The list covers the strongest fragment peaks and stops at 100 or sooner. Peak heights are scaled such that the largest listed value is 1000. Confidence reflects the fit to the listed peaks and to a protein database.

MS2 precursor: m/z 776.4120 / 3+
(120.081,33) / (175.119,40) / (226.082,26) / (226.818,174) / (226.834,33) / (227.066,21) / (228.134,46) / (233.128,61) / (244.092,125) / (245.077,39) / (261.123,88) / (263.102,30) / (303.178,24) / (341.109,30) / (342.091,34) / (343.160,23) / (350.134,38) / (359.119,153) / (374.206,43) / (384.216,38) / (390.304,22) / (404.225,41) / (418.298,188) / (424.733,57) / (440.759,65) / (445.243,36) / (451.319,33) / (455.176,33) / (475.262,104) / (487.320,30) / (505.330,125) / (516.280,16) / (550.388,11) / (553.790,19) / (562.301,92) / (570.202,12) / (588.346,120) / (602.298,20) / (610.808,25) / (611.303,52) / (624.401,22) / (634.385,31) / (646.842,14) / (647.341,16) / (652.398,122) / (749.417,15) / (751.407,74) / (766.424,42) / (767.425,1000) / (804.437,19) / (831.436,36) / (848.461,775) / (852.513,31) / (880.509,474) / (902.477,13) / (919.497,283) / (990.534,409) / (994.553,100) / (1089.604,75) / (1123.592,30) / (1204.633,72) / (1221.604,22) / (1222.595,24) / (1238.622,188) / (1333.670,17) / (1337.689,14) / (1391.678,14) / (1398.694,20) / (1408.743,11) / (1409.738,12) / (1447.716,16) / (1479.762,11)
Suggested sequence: [+304.2071]-LSFDINEDVAAPYIATGAR, probability 0.99
Chemical formula: C98[13C]7H164N24[15N]2O33
Calculated monoisotopic mass: 2326.2130 Da
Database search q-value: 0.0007
Measured neutral mass: 2326.214 Da
Peaks accounted for: y1 +R 175.119, y3 +GA 303.178, y4 +T 404.225, y5 +A 475.262, y6 +I 588.346, y7 +Y 751.407, y8 +P 848.461, y8 2+ 424.733, y9 +A 919.497, y10 +A 990.534, y11 +V 1089.604, y12 +D 1204.633, y13 +E 1333.670, y14 +N 1447.716, b1 +[+304.2071]-L 418.298, b2 +S 505.330, b3 +F 652.398, b4 +D 767.425, b5 +I 880.509, b6 +N 994.553, b7 +E 1123.592, b8 +D 1238.622, b9 +V 1337.689, b11 +AA 1479.762, y8-NH3 831.436, y9-NH3 902.477, b2-H2O 487.320, b3-H2O 634.385, b4-H2O 749.417, b8-NH3 1221.604, a1 390.304, a3 624.401, a5 852.513, int. NE-H2O 226.082, int. ED-H2O 227.066, int. IN 228.134, int. PY-CO 233.128, int. NE 244.092, int. ED 245.077, int. PY 261.123, int. FD 263.102, int. NED-H2O 341.109, int. DIN 343.160, int. SFD 350.134, int. NED 359.119, int. PYI 374.206, int. APYI 445.243, imm F 120.081

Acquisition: The protease here was trypsin. Instrument of acquisition: Orbitrap Fusion Lumos.